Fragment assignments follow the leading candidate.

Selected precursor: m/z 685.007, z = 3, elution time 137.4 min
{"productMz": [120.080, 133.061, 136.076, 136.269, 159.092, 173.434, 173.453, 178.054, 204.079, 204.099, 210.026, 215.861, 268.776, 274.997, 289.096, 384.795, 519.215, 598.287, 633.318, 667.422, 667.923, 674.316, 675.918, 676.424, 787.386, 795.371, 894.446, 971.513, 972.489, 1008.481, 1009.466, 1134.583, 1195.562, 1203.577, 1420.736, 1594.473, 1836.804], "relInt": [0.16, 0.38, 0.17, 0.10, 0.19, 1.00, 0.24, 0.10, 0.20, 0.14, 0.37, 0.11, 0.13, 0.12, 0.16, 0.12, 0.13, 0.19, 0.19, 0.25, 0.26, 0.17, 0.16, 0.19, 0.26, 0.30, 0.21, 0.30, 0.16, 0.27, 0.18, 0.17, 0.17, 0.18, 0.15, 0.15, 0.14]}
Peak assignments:
674.316	y5
787.386	y6 +L
971.513	y8 +AL
1134.583	y9 +Y
289.096	b3 +C[+57.0215]AG
204.079	a2
120.080	Imm-F
136.076	Imm-Y
Rank 1: C[+57.0215]AGFVVGDLYALLTHTC[+57.0215]R [90%]
Mods: carbamidomethylation on C1 and carbamidomethylation on C17 | Formula: C90H141N25O26S2 | Backbone bonds with an ion: 5 of 17 | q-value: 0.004 | From protein: Peroxisomal ATPase PEX6 (Pex6, Q99LC9) | Protein positions: 628-645

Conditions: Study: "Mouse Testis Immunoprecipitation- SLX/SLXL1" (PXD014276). Sample organism: Mus musculus. Sample details: material: testis lysate; treatment: SLX/SLXL1 antibody immunoprecipitation. Digestion protease: trypsin. Spectra were acquired by HCD fragmentation.